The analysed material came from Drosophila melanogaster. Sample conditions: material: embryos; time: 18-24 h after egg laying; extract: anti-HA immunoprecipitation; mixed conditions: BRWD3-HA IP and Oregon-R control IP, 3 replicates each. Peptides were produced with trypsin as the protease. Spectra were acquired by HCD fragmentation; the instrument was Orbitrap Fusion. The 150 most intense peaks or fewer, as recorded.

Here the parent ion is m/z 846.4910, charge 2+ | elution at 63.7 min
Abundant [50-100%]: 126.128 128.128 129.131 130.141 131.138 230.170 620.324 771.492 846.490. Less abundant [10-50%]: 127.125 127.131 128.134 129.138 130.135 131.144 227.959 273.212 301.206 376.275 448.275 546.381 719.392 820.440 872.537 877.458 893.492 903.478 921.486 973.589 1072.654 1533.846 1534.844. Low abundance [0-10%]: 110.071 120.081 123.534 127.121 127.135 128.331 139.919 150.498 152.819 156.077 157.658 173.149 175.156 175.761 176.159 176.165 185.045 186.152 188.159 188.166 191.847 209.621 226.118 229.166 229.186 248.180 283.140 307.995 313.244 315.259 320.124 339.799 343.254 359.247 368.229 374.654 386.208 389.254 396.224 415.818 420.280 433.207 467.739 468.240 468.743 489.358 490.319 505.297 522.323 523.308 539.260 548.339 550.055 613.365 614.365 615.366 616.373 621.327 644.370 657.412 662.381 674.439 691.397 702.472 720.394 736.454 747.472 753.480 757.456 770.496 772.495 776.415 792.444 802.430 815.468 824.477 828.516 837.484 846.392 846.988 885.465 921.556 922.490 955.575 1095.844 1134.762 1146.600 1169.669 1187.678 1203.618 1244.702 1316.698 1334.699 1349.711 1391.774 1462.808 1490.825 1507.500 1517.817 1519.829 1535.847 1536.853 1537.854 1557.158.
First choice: [+229.1629]-AFGDVTTPQGLK[+229.1629]
Est. probability: 0.99
Modified residues: a TMT 6/10/11-plex tag on the N-terminus and a TMT 6/10/11-plex tag on K12 | Molecular formula: C71[13C]8H128N16[15N]2O22 | Monoisotopic mass: 1690.9660 Da | Mass error: +0.9 ppm | Explained intensity: 83% | Bond coverage: 11 of 11 | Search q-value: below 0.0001 | From protein: Probable elongation factor 1-beta (eEF1beta, O96827) | Order not fixed by the main ion series: none
Interpreted peaks:
| m/z | ion |
|---|---|
| 120.081 | imm F |
| 126.128 | reporter |
| 127.121 | reporter |
| 127.125 | reporter |
| 127.131 | reporter |
| 127.135 | reporter |
| 128.128 | reporter |
| 128.134 | reporter |
| 129.131 | reporter |
| 129.138 | reporter |
| 130.135 | reporter |
| 130.141 | reporter |
| 131.138 | reporter |
| 131.144 | reporter |
| 226.118 | PQ internal |
| 230.170 | cleaved tag |
| 273.212 | a1 |
| 283.140 | PQG internal |
| 301.206 | b1 |
| 320.124 | FGD internal |
| 359.247 | y1-NH3 |
| 376.275 | y1 |
| 396.224 | PQGL internal |
| 420.280 | a2 |
| 448.275 | b2 |
| 489.358 | y2 |
| 505.297 | b3 |
| 546.381 | y3 |
| 620.324 | b4 |
| 621.327 | b4 iso1 |
| 657.412 | y4-NH3 |
| 674.439 | y4 |
| 691.397 | a5 |
| 719.392 | b5 |
| 720.394 | b5 iso1 |
| 771.492 | y5 |
| 772.495 | y5 iso1 |
| 792.444 | a6 |
| 802.430 | b6-H2O |
| 820.440 | b6 |
| 837.484 | precursor-H2O^2 |
| 846.490 | precursor^2 |
| 846.988 | precursor^2 iso1 |
| 872.537 | y6 |
| 893.492 | a7 |
| 903.478 | b7-H2O |
| 921.486 | b7 |
| 922.490 | b7 iso1 |
| 955.575 | y7-H2O |
| 973.589 | y7 |
| 1072.654 | y8 |
| 1146.600 | b9 |
| 1169.669 | y9-H2O |
| 1187.678 | y9 |
| 1203.618 | b10 |
| 1244.702 | y10 |
| 1316.698 | b11 |
| 1391.774 | y11 |